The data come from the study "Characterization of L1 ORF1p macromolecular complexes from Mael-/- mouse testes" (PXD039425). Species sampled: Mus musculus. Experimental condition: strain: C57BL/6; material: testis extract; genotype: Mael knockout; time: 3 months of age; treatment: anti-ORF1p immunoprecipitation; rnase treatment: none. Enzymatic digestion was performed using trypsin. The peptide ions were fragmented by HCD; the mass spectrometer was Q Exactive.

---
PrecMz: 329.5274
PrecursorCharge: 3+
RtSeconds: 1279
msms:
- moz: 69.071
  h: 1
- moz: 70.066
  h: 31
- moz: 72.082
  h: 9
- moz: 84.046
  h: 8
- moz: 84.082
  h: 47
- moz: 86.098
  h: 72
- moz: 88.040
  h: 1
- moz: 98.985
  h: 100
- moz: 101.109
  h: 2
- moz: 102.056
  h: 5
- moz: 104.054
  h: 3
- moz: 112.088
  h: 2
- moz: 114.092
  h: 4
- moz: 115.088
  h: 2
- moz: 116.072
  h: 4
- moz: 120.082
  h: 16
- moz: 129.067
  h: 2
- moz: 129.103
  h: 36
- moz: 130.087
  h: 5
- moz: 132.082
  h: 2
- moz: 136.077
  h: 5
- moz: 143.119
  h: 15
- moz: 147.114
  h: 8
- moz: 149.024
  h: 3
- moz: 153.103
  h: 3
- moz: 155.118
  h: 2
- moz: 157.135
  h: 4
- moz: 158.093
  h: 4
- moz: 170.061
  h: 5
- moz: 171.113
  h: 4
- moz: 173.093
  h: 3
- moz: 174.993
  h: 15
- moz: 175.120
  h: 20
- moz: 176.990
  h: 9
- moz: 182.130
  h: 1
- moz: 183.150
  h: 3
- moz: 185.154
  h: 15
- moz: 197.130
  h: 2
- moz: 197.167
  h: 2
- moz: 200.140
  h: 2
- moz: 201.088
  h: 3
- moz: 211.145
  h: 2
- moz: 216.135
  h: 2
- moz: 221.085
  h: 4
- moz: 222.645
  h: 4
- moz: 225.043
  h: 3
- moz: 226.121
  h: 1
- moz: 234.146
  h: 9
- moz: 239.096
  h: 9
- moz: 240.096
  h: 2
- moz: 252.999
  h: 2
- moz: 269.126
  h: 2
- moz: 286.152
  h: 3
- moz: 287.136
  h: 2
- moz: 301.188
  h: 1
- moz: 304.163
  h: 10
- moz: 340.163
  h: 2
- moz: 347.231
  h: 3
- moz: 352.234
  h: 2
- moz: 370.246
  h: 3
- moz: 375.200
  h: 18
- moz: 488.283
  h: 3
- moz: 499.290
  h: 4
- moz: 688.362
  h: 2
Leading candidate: GLKAELAER, 99%
PTMs: none
Precursor mass error: +4.8 ppm
Bond coverage: 7 of 8
Measured neutral mass: 985.560 Da
Fragment matches: 175.120 (y1 +R), 304.163 (y2 +E), 375.200 (y3 +A), 488.283 (y4 +L), 688.362 (y6 +AE), 171.113 (b2 +GL), 370.246 (b4 +KA), 499.290 (b5 +E), 158.093 (y1-17), 286.152 (y2-18), 287.136 (y2-17), 153.103 (b2-18), 352.234 (b4-18), 143.119 (a2), 84.046 (E-18 immonium), 84.082 (K-17 immonium), 86.098 (L/I immonium), 101.109 (K immonium), 102.056 (E immonium), 112.088 (R-17 immonium)